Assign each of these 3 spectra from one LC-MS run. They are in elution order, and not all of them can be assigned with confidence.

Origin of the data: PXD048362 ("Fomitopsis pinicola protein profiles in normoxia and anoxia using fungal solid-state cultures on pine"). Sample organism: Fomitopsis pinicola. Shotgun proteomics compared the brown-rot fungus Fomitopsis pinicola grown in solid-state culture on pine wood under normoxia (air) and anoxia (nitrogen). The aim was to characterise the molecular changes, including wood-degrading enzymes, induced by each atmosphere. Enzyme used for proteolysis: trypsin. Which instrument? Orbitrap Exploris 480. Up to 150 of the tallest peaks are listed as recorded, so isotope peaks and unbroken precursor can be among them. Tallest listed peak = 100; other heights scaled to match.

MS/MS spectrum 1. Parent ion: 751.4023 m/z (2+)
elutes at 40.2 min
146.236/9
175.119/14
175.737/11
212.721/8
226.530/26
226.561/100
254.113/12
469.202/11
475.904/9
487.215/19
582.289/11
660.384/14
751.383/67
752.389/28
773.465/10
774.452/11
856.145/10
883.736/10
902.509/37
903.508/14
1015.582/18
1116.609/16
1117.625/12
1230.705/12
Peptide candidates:
1. [Acetyl]-ASANTIELAQTGKR (90%)
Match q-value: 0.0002
Fragment matches: y1 175.119, b3-H2O 254.113, b5-H2O 469.202, b5 487.215, b6-H2O 582.289, y6 660.384, y7 773.465, y8 902.509, y8 13C 903.508, y9 1015.582

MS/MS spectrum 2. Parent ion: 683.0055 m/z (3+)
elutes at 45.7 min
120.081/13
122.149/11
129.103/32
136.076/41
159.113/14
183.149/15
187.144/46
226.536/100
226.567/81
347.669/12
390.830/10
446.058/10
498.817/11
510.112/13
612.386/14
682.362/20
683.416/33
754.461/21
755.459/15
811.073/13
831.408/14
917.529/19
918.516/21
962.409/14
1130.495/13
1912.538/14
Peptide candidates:
1. SGM[Oxidation]NVGRDEPAYAAVQLPR (60%)
Fragment matches: imm Y 136.076, y5 612.386, y7 754.461, y7 13C 755.459, y8 917.529, b9 962.409, b11 1130.495

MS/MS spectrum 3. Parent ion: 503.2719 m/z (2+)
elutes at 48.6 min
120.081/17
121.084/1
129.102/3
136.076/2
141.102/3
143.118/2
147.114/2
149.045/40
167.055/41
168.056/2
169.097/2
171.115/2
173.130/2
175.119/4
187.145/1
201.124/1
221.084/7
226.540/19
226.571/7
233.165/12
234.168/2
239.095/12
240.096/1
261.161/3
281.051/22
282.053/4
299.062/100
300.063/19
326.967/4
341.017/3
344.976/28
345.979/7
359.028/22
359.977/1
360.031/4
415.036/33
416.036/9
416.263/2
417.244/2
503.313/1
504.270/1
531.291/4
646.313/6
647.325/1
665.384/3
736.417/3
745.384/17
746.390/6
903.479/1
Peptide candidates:
1. FIVDDQIR (90%)
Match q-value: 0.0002
Fragment matches: imm F 120.081, imm F 13C 121.084, y1 175.119, a2 233.165, a2 13C 234.168, b2 261.161, y3 416.263, y4 531.291, y5 646.313, y6 745.384, y6 13C 746.390